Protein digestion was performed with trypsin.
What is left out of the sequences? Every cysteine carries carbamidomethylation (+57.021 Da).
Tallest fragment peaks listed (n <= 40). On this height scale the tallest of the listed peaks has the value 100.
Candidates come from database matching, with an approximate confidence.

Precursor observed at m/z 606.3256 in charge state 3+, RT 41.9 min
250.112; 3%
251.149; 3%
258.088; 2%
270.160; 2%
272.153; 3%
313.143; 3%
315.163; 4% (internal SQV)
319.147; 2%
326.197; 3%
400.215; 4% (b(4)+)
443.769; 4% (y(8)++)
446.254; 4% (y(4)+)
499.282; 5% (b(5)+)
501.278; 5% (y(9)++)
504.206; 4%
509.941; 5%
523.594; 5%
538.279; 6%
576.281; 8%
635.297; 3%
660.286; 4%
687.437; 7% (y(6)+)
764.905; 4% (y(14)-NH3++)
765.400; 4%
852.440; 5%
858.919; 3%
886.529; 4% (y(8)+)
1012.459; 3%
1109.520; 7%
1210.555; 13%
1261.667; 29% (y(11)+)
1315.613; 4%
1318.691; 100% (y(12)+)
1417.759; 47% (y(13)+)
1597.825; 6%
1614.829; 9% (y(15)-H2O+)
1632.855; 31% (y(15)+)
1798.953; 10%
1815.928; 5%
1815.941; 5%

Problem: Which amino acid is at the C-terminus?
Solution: K, lysine.

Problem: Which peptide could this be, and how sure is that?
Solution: ALSQVGPYDAQLKELGK
Posterior probability: 0.99

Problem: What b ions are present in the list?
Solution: b4 and b5.

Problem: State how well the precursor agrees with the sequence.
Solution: The m/z calculates to 606.3316, so the error is -9.9 ppm.